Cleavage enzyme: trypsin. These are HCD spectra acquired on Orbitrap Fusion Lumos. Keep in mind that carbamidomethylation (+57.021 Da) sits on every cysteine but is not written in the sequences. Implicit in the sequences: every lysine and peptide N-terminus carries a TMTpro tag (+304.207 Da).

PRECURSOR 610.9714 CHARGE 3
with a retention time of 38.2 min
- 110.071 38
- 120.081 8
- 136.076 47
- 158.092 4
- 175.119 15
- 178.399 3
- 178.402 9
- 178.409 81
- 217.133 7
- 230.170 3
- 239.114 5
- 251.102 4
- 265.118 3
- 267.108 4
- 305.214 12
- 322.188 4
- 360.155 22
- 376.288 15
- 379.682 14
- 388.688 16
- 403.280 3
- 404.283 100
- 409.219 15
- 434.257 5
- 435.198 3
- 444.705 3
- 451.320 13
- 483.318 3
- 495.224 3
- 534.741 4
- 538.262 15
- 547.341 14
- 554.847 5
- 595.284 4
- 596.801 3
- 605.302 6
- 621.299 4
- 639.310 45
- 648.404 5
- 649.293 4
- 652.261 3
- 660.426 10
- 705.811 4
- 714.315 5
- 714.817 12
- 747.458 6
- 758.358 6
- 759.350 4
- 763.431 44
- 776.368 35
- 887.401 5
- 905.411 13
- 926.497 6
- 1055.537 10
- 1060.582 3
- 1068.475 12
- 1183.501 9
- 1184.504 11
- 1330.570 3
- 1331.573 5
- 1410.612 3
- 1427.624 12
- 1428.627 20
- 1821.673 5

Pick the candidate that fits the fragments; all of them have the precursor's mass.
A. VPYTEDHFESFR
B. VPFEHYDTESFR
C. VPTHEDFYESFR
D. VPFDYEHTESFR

Option D.

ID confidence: secure, 99%
Peaks accounted for: 110.071 = Imm-H; 120.081 = Imm-F; 136.076 = Imm-Y; 158.092 = y1-NH3; 175.119 = y1; 239.114 = internal HT; 267.108 = internal EH; 305.214 = whole tag; 322.188 = y2; 360.155 = internal PFD; 376.288 = a1; 379.682 = y6-H2O(2+); 388.688 = y6(2+); 404.283 = b1; 409.219 = y3; 534.741 = y8(2+); 538.262 = y4; 596.801 = b7(2+); 605.302 = precursor-NH3(3+); 621.299 = y5-H2O; 639.310 = y5; 648.404 = b3; 652.261 = internal PFDYE; 714.315 = y11(2+); 758.358 = y6-H2O; 763.431 = b4; 776.368 = y6; 887.401 = y7-H2O; 905.411 = y7; 926.497 = b5; 1055.537 = b6; 1068.475 = y8; 1183.501 = y9; 1184.504 = y9 M+1; 1330.570 = y10; 1427.624 = y11; 1428.627 = y11 M+1